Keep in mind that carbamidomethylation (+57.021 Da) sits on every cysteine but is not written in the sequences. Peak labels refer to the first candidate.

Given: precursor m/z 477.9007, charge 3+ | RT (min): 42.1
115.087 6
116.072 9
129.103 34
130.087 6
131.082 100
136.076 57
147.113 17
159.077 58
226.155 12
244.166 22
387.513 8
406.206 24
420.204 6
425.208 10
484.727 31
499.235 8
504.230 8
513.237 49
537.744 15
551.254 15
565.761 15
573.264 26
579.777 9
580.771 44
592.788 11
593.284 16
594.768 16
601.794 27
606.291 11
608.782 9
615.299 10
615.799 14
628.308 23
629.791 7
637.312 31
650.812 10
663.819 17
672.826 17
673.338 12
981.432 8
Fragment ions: 129.103 is y1-H2O; 130.087 is y1-NH3; 131.082 is a2; 136.076 is immonium Y; 147.113 is y1; 159.077 is b2; 226.155 is y2-H2O; 244.166 is y2; 420.204 is y7-H2O^2; 592.788 is y10-H2O^2; 593.284 is y10-NH3^2; 601.794 is y10^2; 628.308 is y11-H2O^2; 637.312 is y11^2; 663.819 is y12-H2O^2; 672.826 is y12^2
Ranking:
1. SAAPFTLIEGYPK with a potassium ion in place of a proton (+37.956 Da); the site is not settled | 40%
Neutral mass: 1430.680 Da

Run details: Source species: Salmo salar. Sample conditions: material: blood serum. Digest: trypsin. Recorded with HCD fragmentation (instrument: Q Exactive).